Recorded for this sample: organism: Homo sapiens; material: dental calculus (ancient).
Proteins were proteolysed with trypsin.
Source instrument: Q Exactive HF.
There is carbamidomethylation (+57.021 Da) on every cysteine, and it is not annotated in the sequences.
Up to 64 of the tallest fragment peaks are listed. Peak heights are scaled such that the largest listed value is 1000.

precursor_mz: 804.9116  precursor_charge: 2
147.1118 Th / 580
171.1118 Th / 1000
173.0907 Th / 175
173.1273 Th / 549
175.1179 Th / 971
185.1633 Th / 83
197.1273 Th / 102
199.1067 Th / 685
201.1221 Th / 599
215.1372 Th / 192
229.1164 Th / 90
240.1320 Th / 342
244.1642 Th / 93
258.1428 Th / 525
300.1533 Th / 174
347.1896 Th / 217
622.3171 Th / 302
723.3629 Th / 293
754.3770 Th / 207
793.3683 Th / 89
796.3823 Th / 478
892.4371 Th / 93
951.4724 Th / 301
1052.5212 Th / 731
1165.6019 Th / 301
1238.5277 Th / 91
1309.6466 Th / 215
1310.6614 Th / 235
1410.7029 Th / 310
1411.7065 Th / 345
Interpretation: TPTGSLTDLTFQAEK [very high, 99%]
Modifications: none | Chemical formula: C70H113N17O26 | Calculated mass: 1607.8043 Da | Intensity explained: 77% | Neutral mass: 1607.809 Da | Cleavage: one end was not made by the enzyme | Stretches of unproven order: G4-S5, D8-L9, F11-Q12, A13-E14
What each peak is: y1+ at 147.11; a2+ at 171.11; internal-SL-CO at 173.13; internal-LT-H2O at 197.13; b2+ at 199.11; internal-SL at 201.12; internal-LT at 215.14; internal-DL at 229.12; y2-H2O+ at 258.14; b3+ at 300.15; y3+ at 347.19; y5+ at 622.32; y6+ at 723.36; y14++ at 754.38; y8+ at 951.47; y9+ at 1052.52; y10+ at 1165.60; y12+ at 1309.65; y12+ M+1 at 1310.66; y13+ at 1410.70; y13+ M+1 at 1411.71